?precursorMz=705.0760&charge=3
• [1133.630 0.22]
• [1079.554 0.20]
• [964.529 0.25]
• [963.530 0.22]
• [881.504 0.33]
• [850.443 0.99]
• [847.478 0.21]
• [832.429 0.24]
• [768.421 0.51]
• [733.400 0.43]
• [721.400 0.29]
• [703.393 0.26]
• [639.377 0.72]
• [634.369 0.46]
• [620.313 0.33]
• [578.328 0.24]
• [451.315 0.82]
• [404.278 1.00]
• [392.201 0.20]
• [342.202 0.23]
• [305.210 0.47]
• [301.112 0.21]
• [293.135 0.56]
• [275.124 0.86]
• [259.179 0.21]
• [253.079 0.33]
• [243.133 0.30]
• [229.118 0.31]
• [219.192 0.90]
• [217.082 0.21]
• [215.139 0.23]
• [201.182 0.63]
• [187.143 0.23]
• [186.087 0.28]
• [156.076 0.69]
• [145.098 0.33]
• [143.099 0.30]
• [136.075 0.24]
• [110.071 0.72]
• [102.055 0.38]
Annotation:
| m/z | ion |
|---|---|
| 102.06 | E immonium |
| 187.14 | a(2) |
| 215.14 | b(2) |
| 305.21 | whole tag |
| 451.32 | y(1) |
| 639.38 | y(3) |
| 768.42 | y(4) |
| 881.50 | y(5) |
| 1133.63 | b(7) |
Top hit: TLK(itraq8)DELEVIEGMK(itraq8)
Est. probability: 99%
Chemical formula: C79[13C]14H161N21[15N]2O29S; Calculated monoisotopic mass: 2112.1962 Da; Mass error: +4.7 ppm; Share of listed intensity explained: 24%; Measured neutral mass: 2112.206 Da; Residues the ladder does not order: T1-L2, K3-E7, G11-M12

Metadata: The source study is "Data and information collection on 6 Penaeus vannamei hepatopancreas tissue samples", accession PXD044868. The sample was sourced from Penaeus vannamei. Proteins were digested with trypsin. The data come from Q Exactive HF.